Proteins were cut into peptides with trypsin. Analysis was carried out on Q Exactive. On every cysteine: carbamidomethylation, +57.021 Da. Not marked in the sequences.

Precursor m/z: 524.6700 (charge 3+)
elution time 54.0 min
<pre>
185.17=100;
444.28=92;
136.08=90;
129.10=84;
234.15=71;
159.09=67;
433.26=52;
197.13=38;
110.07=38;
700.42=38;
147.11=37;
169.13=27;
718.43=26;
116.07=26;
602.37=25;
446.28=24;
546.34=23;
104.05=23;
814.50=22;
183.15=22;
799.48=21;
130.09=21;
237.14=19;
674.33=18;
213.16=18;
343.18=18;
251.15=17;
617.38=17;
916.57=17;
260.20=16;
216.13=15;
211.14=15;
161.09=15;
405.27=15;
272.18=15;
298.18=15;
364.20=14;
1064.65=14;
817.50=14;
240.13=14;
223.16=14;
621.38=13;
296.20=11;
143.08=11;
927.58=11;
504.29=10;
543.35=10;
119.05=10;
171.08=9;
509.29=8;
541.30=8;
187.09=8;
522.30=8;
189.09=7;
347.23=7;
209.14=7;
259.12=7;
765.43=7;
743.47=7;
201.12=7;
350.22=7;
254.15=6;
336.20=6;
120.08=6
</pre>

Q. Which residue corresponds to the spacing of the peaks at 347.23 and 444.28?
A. The residue matching the gap of 97.05 is proline (P), residue mass 97.05.

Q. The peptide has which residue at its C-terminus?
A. K, that is, lysine.

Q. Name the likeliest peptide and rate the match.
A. VLPVVHIATVVPISK
Confidence in the match: confident

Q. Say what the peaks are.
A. 147.11 (y1 +K); 234.15 (y2 +S); 347.23 (y3 +I); 444.28 (y4 +P); 543.35 (y5 +V); 272.18 (y5^2); 743.47 (y7 +TV); 814.50 (y8 +A); 927.58 (y9 +I); 1064.65 (y10 +H); 213.16 (b2 +VL); 129.10 (y1-18); 130.09 (y1-17); 216.13 (y2-18); 185.17 (a2); 296.20 (int. PVV); 298.18 (int. PIS); 336.20 (int. VVH); 350.22 (int. VHI); 433.26 (int. PVVH); 546.34 (int. PVVHI); 617.38 (int. PVVHIA); 110.07 (H immonium)
Probable second peptide in the scan: STEKLDMYGVWLK (3+), giving 189.09 (b2); 260.20 (y2); 446.28 (y3); 602.37 (y5); 674.33 (b6); 765.43 (y6)